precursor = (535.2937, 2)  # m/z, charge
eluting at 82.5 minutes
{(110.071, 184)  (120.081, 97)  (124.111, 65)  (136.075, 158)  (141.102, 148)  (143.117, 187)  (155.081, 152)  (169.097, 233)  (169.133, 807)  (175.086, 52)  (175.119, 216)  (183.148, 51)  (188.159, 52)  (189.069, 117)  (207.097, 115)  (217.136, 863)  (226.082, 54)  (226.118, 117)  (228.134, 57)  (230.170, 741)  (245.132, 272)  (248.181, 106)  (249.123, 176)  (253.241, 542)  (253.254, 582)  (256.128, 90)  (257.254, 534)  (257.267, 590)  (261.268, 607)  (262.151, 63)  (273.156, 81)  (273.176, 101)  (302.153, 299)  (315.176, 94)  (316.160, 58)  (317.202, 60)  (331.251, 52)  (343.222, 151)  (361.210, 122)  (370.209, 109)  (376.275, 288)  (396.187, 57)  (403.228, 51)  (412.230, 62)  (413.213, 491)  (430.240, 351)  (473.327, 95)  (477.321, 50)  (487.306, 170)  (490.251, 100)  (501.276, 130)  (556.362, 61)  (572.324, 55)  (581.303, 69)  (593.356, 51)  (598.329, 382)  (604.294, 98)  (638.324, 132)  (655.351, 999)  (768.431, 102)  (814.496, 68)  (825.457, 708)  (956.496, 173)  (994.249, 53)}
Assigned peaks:
m/z 175.119: y1
m/z 217.136: a2
m/z 226.118: int(GPA)
m/z 228.134: int(GIG)
m/z 245.132: b2
m/z 256.128: int(PAS)
m/z 262.151: y2
m/z 302.153: b3
m/z 315.176: y3-H2O
m/z 316.160: y3-NH3
m/z 412.230: y4-H2O
m/z 413.213: y4-NH3
m/z 430.240: y4
m/z 501.276: y5
m/z 581.303: y6-NH3
m/z 598.329: y6
m/z 638.324: y7-NH3
m/z 655.351: y7
m/z 768.431: y8
m/z 825.457: y9
m/z 956.496: y10
What it could be:
1. IMGIGPAPASR (confident, 99%)
Mods: none; Formula: C46H80N14O13S; Theoretical neutral mass: 1068.5750 Da; Mass error: -2.0 ppm; Matched intensity: 41%; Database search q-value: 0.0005; Stretches of unproven order: P8-A9

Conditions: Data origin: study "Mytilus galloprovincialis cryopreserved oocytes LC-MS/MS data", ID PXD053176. The sample was sourced from Mytilus galloprovincialis. Recorded for this sample: material: oocytes; multiplexed conditions: seawater control, DMSO 1.5 M, ethylene glycol 1.5 M, each cryoprotectant with flash freezing or monitored slow freezing; fraction: 3. enzyme=trypsin. Recorded on LTQ Orbitrap Elite.